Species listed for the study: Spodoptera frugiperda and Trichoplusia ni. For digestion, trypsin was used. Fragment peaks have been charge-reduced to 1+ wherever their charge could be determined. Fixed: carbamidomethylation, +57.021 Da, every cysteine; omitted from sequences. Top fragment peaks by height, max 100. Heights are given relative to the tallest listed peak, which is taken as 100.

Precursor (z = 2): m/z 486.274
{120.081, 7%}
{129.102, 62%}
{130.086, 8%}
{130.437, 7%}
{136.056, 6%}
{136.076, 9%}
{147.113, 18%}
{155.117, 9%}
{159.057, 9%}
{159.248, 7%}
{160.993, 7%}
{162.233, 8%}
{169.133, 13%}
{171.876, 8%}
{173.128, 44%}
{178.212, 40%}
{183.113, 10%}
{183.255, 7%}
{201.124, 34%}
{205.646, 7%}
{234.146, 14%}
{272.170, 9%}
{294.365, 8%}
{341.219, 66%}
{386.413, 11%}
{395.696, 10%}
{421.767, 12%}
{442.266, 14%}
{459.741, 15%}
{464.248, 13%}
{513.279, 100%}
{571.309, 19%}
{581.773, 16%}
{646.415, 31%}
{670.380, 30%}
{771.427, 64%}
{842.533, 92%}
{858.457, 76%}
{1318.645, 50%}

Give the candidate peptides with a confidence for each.
LSTVETPPK (prob. 99%)

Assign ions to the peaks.
147.113 y1, 341.219 y3, 442.266 y4, 571.309 y5, 670.380 y6, 771.427 y7, 858.457 y8, 201.124 b2, 129.102 y1-H2O, 130.086 y1-NH3, 183.113 b2-H2O, 173.128 a2

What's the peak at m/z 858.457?
The ion at m/z 858.457 is y8, corresponding to the last 8 residues (STVETPPK), charge 1+.

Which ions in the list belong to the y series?
y1, y3, y4, y5, y6, y7 and y8.

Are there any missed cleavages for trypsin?
The peptide contains none.